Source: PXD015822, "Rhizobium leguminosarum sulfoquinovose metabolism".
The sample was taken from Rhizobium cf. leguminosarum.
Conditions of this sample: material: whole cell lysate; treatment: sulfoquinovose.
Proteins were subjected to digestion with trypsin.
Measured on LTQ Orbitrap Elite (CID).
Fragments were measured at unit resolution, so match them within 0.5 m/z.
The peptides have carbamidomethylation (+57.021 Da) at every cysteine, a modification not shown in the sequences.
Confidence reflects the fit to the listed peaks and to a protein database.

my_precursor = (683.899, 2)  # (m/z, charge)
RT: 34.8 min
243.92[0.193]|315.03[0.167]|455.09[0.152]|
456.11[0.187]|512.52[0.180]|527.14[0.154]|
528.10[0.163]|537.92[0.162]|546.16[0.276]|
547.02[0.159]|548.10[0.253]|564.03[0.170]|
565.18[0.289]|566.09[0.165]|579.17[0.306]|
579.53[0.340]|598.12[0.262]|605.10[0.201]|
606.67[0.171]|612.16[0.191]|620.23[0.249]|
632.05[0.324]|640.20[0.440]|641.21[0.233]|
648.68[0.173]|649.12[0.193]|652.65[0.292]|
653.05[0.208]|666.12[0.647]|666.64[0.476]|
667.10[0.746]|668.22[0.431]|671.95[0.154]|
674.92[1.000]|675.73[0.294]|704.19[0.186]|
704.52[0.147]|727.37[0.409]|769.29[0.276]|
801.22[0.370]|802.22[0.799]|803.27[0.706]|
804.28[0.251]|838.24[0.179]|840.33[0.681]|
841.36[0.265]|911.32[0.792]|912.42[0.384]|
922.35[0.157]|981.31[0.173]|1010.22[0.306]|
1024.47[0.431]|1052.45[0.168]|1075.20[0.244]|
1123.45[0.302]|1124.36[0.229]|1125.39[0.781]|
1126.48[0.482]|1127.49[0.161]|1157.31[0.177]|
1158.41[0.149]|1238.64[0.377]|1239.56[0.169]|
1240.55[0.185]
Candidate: KITIAAEPVEAPK
Confidence in the match: 99%
Explained intensity: 42%
Bonds covered: 9 of 12
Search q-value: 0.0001
Assignments: y2 (243.92), y3 or a3 (315.03), b4 (456.11), b5 (527.14), b6 (598.12), y6 (640.20), y6 13C (641.21), precursor-H2O++ (674.92), b7 (727.37), y7 (769.29), y8 (840.33), y8 13C (841.36), y9 (911.32), y9 13C (912.42), y10 (1024.47), b10 (1052.45), b11 (1123.45), b11 13C (1124.36), y11 (1125.39), y11 13C (1126.48), y12 (1238.64), y12 13C (1239.56)